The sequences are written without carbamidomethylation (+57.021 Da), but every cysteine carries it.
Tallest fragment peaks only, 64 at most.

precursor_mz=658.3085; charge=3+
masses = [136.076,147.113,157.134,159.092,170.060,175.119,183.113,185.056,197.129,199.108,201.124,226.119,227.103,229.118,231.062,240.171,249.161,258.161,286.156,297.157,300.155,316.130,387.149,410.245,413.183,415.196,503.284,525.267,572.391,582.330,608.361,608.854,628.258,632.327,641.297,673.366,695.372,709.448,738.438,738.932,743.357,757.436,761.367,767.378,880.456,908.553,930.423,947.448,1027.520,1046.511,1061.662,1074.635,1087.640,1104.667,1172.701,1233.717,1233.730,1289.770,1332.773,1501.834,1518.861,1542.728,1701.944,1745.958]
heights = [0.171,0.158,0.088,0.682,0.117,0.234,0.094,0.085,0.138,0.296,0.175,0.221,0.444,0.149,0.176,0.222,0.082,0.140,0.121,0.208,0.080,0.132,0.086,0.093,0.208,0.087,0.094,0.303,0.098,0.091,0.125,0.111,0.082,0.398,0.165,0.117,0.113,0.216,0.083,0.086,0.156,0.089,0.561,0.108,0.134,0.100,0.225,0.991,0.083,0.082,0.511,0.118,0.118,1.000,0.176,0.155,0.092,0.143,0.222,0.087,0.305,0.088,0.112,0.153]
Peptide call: DDTPQALDAVWEEEQVK
Estimated confidence: 99%
Competing matches: none
Modified residues: none
Explained intensity: 35%
Backbone bonds with an ion: 8 of 16
Organism: Enterobacter cloacae
Precursor neutral mass: 1971.904 Da
Order taken from the database: T3-A6, L7-A9, E14-V16
Peak identities: y(1) (147.113) | W immonium (159.092) | b(2) (231.062) | internal PQA (297.157) | internal ALD (300.155) | internal EEQ (387.149) | internal VWE (415.196) | y(4) (503.284) | internal PQALD (525.267) | b(6) (628.258) | y(5) (632.327) | y(6)-H2O (743.357) | y(6) (761.367) | y(7)-NH3 (930.423) | y(7) (947.448) | y(8) (1046.511)

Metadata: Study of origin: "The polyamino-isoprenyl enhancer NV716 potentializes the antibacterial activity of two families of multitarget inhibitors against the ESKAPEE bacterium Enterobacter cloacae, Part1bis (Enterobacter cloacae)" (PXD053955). Organism(s): Enterobacter cloacae. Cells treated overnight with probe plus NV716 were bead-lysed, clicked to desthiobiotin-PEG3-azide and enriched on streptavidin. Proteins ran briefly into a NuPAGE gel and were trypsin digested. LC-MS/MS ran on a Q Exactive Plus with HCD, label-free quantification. Sample conditions: strain: ATCC 23355; material: cell lysate; extract: streptavidin enrichment of click-labelled proteins. Digestion was done with trypsin. Measured on Q Exactive Plus. Fragments with a clear isotope pattern were recalculated as singly charged ions.